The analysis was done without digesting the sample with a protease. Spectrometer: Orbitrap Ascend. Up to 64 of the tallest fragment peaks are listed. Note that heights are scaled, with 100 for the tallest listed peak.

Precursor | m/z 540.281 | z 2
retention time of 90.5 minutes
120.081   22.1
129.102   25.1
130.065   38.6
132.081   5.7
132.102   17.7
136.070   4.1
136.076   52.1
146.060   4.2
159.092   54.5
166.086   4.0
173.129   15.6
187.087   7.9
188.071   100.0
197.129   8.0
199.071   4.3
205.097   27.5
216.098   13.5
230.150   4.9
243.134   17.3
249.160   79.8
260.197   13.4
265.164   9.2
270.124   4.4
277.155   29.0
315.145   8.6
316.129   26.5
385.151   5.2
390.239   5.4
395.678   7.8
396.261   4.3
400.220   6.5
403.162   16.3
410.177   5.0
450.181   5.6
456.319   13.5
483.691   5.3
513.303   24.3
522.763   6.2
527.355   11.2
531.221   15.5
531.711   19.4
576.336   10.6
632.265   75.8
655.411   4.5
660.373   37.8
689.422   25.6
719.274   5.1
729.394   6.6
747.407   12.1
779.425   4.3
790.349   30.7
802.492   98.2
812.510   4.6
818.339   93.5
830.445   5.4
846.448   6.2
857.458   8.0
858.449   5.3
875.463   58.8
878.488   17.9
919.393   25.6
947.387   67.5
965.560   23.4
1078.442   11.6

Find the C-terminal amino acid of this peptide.
Tryptophan (W).

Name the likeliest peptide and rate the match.
KAAELFSQW
Probability correct: 0.99

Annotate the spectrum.
- y(1), 205.097
- b(4), 400.220
- b(5), 513.303
- b(6), 660.373
- b(7), 747.407
- b(8), 875.463
- y(1)-H2O, 187.087
- y(2)-H2O, 315.145
- y(2)-NH3, 316.129
- y(3)-NH3, 403.162
- b(7)-H2O, 729.394
- b(8)-H2O, 857.458
- imm F, 120.081
- imm W, 159.092

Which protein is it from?
Endoplasmic reticulum aminopeptidase 2 (ERAP2, Q6P179), residues 769 to 777.